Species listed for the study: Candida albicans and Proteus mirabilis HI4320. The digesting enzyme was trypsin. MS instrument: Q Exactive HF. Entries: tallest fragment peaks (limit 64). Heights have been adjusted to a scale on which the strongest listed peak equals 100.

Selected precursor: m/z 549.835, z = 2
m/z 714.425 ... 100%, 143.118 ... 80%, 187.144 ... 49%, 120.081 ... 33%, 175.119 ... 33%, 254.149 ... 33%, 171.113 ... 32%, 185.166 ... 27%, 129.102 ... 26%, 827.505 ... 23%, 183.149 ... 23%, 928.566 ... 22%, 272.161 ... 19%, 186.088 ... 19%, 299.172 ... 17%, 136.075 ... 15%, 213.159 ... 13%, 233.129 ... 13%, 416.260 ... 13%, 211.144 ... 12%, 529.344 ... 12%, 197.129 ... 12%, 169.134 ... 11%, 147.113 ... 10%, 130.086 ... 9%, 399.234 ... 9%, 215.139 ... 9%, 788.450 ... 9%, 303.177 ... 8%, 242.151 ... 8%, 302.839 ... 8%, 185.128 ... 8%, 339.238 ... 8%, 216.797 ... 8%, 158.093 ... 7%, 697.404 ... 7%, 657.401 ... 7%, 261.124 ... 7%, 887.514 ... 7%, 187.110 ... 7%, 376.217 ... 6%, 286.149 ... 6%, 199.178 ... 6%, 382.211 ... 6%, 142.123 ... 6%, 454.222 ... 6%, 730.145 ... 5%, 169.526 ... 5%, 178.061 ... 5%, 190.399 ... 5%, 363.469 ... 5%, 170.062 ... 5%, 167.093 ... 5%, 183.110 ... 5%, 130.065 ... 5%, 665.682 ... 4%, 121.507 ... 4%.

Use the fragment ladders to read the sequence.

For precursor m/z 549.835 and charge 2+: neutral mass 1097.655 Da.

From the C-terminus, the y series, with water plus one proton (19.018) as its origin:
y1 175.119: +156.101 = R
y2 303.177: +128.058 = Q
y3 416.260: +113.083 = L/I
y4 529.344: +113.084 = L/I
y5 657.401: +128.057 = Q
y6 714.425: +57.024 = G
y7 827.505: +113.080 = L/I
y8 928.566: +101.061 = T
The gap from the last y ion to the whole peptide (MH+) is 170.10, which corresponds to a gap that fits A + V, or G + L/I (order open)

With a proton (1.007) as the starting point, the b ladder from the N-terminus reads:
b2 171.113: +170.106 = a gap that fits A + V, or G + L/I (order open)
b3 272.161: +101.048 = T

What the steps support is [gap 170.106]TLGQLLQR; they leave the rest open. L = Leu or Ile.

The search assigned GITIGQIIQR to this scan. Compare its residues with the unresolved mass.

170.106 = GI (calculated 170.106)
Its calculated mass is 1097.656 Da, and the precursor gives 1097.655.

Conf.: 99%
Marked peaks: y6 = 714.425, a2 = 143.118, internal IT-CO = 187.144, y1 = 175.119, b3-H2O = 254.149, b2 = 171.113, y7 = 827.505, y8 = 928.566, b3 = 272.161, internal GQ = 186.088, internal IGQ = 299.172, y3 = 416.260, y4 = 529.344, internal IT-H2O = 197.129, y3-NH3 = 399.234, internal IT = 215.139, y2 = 303.177, internal QI = 242.151, y1-NH3 = 158.093, y6-NH3 = 697.404, y5 = 657.401, y2-NH3 = 286.149